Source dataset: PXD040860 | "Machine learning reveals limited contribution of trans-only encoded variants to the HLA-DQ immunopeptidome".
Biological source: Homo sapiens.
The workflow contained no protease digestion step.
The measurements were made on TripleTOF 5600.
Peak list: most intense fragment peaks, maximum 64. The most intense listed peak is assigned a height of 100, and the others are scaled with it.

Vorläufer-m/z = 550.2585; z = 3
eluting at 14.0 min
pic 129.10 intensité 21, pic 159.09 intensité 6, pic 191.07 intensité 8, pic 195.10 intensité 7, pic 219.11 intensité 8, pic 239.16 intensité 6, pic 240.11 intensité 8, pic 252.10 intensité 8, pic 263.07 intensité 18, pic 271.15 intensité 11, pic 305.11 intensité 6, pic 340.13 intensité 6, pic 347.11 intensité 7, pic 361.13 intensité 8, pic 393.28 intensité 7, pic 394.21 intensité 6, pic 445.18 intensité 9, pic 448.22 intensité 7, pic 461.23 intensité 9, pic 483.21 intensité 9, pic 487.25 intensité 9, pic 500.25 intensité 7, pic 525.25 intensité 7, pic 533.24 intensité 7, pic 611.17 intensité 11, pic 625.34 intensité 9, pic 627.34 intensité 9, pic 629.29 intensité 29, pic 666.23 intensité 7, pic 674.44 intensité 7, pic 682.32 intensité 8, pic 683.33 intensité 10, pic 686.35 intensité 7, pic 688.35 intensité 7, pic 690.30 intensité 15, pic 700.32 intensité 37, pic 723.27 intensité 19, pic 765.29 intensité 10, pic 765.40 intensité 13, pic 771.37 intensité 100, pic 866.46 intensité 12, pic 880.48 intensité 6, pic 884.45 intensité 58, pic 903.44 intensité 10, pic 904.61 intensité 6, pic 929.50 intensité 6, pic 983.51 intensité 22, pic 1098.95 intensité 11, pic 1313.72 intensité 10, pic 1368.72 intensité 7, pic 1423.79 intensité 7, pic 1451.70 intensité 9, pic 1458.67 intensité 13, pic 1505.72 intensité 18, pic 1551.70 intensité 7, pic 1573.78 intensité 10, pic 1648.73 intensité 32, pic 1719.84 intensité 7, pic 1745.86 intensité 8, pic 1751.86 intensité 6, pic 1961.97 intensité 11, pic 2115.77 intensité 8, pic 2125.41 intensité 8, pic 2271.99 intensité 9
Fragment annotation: 191.07 y2 +DG, 305.11 y3 +N, 666.23 y6 +DM[Oxidation]V, 765.29 y7 +V, 500.25 b4, 629.29 b5 +E, 700.32 b6 +A, 771.37 b7 +A, 884.45 b8 +L, 983.51 b9 +V, 1458.67 b13, 483.21 b4-17, 682.32 b6-18, 683.33 b6-17, 866.46 b8-18, 1648.73 prec, 263.07 DM[Oxidation] internal
Possible sequences:
  KDQQEAALVDM[Oxidation]VNDG - 0.99
Modified residues: oxidation on M11; Molecular formula: C66H109N19O28S; Monoisotopic mass: 1647.7410 Da; Explained intensity: 48%; Bonds covered: 8 of 14; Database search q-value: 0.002; Protein: Glutathione S-transferase P (GSTP1, P09211); Position in protein: 82-96; Measured neutral mass: 1647.754 Da; Order taken from the database: K1-Q4, D10-V12, D14-G15